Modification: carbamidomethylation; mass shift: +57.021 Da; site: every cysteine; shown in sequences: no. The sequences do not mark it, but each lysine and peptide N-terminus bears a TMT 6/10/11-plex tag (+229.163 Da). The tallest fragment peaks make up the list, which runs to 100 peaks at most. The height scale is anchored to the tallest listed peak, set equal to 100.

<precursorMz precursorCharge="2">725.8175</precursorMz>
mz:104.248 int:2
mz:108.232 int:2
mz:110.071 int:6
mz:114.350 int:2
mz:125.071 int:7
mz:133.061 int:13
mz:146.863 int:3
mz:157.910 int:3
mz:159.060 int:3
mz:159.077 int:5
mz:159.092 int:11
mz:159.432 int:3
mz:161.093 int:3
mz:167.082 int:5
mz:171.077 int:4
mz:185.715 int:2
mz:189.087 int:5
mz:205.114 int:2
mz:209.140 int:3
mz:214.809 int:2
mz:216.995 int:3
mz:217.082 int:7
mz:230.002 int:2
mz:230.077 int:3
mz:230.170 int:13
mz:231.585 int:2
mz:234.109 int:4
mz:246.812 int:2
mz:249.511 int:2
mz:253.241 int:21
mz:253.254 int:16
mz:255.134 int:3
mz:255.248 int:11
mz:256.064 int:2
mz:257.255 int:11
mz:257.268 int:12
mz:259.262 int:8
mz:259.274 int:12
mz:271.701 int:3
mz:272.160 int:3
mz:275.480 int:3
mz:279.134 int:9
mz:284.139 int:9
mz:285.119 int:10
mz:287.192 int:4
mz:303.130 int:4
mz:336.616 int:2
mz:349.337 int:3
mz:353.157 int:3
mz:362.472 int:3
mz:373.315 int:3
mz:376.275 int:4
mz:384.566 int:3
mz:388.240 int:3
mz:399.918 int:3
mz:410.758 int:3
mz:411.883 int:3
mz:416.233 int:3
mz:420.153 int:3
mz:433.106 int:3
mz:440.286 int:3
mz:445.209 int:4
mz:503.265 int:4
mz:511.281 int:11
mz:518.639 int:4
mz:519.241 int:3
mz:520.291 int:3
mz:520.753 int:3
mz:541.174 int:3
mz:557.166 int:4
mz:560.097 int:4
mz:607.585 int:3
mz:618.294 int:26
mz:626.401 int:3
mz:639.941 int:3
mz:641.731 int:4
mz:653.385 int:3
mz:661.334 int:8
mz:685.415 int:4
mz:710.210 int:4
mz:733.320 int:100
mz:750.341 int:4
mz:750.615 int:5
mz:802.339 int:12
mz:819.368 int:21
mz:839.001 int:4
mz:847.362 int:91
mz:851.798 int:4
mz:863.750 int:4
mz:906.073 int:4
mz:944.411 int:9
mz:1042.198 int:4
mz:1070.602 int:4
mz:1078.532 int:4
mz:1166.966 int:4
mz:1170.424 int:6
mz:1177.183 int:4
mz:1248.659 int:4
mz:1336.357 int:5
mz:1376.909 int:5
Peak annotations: y1+ (133.061), immonium W (159.092), y2-NH3+ (217.082), intact tag (230.170), y2+ (234.109), b1+ (287.192), y3-H2O+ (303.130), a2+ (388.240), b2+ (416.233), b3+ (503.265), b4+ (618.294), b5+ (733.320), a6+ (819.368), b6+ (847.362), b7+ (944.411)
Match: GESDDNPWSTN [99%]
Modified residues: only the fixed ones | Theoretical neutral mass: 1449.6211 Da | Error: -0.5 ppm | Intensity explained: 44% | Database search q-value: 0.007 | Protein: Vitellogenin (MGAL_10B083961, A0A8B6F3S5) | Residues: 130-140 | Neutral mass: 1449.620 Da | Termini: one end was not made by the enzyme

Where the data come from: The sample derives from Mytilus galloprovincialis. Sample conditions: material: oocytes; multiplexed conditions: seawater control, DMSO 1.5 M, ethylene glycol 1.5 M, each cryoprotectant with flash freezing or monitored slow freezing; fraction: 1. The peptides result from digestion with trypsin. Acquisition was done on LTQ Orbitrap Elite.